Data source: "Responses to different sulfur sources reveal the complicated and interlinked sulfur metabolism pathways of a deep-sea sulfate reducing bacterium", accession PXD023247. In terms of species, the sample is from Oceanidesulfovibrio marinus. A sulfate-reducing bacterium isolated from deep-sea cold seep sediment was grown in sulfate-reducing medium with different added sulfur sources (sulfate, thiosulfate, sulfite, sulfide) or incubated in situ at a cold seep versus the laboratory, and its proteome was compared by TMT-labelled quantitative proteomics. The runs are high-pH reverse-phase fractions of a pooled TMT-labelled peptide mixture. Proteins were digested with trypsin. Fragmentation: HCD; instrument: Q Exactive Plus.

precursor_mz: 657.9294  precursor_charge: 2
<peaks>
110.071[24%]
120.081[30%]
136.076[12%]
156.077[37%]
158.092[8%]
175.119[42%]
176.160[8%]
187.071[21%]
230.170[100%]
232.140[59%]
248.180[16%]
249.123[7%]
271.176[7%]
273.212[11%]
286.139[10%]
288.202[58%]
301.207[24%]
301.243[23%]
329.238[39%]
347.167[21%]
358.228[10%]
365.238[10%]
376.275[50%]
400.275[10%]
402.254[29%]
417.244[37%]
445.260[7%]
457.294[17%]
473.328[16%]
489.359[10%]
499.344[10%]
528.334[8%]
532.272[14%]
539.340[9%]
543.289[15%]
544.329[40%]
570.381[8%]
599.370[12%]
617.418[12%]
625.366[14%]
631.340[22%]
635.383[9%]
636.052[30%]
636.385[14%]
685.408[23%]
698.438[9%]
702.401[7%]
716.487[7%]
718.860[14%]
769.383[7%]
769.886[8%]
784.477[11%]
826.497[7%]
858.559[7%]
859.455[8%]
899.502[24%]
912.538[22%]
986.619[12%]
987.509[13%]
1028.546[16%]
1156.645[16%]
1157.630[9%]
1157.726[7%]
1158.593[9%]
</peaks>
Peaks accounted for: 230.170: whole tag; 301.243: a1; 329.238: b1; 376.275: y1; 457.294: b2; 489.359: y2; 528.334: b3; 599.370: b4; 617.418: y3; 698.438: b5; 716.487: y4; 826.497: b6; 858.559: y6; 986.619: y7
Possible sequences:
- (tmt)-VQAAVQLK(tmt) (almost certain)
PTMs: a TMT 6/10/11-plex tag on the N-terminus and a TMT 6/10/11-plex tag on K8
Intensity explained: 26%
Bonds covered: 7 of 7
Precursor neutral mass: 1313.844 Da
Probable second peptide in the scan: (tmt)-VAVADVDEIR (2+, m/z 658.37): 175.119: y1; 288.202: y2; 400.275: b2; 417.244: y3; 499.344: b3; 532.272: y4; 570.381: b4; 631.340: y5; 685.408: b5; 784.477: b6; 899.502: b7; 987.509: y9; 1028.546: b8